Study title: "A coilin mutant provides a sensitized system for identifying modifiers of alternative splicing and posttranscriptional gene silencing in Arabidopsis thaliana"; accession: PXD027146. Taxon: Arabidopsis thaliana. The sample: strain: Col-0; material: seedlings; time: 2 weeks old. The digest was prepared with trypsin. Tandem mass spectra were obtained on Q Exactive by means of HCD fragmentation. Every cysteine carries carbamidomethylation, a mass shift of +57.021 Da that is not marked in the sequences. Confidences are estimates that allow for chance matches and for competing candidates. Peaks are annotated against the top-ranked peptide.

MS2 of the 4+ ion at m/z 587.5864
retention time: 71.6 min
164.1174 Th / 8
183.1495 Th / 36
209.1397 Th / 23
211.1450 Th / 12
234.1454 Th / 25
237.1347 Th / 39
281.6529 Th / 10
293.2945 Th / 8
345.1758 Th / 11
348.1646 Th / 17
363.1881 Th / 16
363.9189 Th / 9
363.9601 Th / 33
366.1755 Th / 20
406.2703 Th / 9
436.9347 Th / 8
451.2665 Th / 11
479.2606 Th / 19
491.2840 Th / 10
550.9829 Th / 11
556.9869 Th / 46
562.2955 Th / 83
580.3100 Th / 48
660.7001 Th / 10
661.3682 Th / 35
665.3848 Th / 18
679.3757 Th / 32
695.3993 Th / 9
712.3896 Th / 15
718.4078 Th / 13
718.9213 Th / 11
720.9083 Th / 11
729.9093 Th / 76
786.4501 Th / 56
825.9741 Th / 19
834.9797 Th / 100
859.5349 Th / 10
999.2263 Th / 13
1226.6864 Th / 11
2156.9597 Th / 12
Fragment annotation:
234.1454: y2
363.1881: y3
491.2840: y4
859.5349: y7
665.3848: y11++
729.9093: y12++
786.4501: y13++
834.9797: y14++
556.9869: y14+++
237.1347: b2
366.1755: b3
479.2606: b4
580.3100: b5
679.3757: b6
345.1758: y3-H2O
720.9083: y12-H2O++
825.9741: y14-H2O++
348.1646: b3-H2O
562.2955: b5-H2O
281.6529: b5-H2O++
661.3682: b6-H2O
209.1397: a2
451.2665: a4
183.1495: PL-CO internal
211.1450: PL internal
695.3993: PLEELI internal
Peptide: HVELTVPLEELIDRLVKESK (99%)
Modified residues: none; Monoisotopic mass: 2346.3159 Da; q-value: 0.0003; Observed mass: 2346.316 Da; Order not shown by the fragments: H1-V2, E10-D13, R14-V16, S19-K20